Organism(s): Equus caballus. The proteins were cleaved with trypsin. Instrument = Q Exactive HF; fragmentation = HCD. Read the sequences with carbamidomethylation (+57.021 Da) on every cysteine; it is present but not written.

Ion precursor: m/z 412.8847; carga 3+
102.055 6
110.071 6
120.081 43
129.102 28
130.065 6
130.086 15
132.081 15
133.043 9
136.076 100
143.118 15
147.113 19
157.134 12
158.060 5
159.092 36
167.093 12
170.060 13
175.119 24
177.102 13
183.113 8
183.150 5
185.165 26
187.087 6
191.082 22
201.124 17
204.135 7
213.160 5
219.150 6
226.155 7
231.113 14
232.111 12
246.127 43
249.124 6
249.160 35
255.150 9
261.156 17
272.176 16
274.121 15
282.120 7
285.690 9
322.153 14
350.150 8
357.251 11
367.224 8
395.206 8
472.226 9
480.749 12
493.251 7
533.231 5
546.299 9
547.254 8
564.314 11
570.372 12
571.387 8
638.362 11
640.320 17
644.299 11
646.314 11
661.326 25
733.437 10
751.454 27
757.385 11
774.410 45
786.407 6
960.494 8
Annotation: 147.113 y1, 261.156 y2, 546.299 y4, 661.326 y5, 774.410 y6, 960.494 y7, 480.749 y7²⁺, 129.102 y1-H2O, 130.086 y1-NH3, 187.087 y3-NH3²⁺, 644.299 y5-NH3, 757.385 y6-NH3, 249.160 a2, 102.055 imm E, 136.076 imm Y, 159.092 imm W
Likeliest peptide: LYWIDRENK 99%
Calculated mass: 1235.6299 Da
Mass error: +1.9 ppm
Share of listed intensity explained: 39%
Backbone bonds with an ion: 6 of 8
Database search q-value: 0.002
Protein: Low-density lipoprotein receptor-related protein 2 (LRP2, F6ZGI6)
Protein's organism: Equus caballus
Residues whose order the peaks leave open: L1-Y2, R6-E7